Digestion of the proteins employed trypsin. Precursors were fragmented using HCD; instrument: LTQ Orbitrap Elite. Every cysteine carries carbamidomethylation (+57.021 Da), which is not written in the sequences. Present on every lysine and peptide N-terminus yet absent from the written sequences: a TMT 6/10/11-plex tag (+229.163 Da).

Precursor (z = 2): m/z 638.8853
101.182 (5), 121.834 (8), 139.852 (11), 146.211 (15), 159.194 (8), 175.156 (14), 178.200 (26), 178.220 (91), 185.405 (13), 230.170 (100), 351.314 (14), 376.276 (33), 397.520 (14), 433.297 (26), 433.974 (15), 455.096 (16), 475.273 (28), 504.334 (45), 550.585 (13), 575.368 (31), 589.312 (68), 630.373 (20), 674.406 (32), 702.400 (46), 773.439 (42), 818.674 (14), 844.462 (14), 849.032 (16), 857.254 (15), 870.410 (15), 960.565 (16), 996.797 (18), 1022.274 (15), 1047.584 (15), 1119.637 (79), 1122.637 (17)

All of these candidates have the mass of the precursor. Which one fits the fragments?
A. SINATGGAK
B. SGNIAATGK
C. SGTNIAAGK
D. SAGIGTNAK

(C)
Matching the b and y ions to the spectrum gives 4 for A, 4 for B, 10 for C and 2 for D.

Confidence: 0.99
What each peak is:
* 376.276 = y1
* 433.297 = y2
* 504.334 = y3
* 575.368 = y4
* 960.565 = y8
* 475.273 = b3
* 589.312 = b4
* 702.400 = b5
* 773.439 = b6
* 844.462 = b7
* 674.406 = a5
* 630.373 = precursor-17(2+)
* 230.170 = tag ion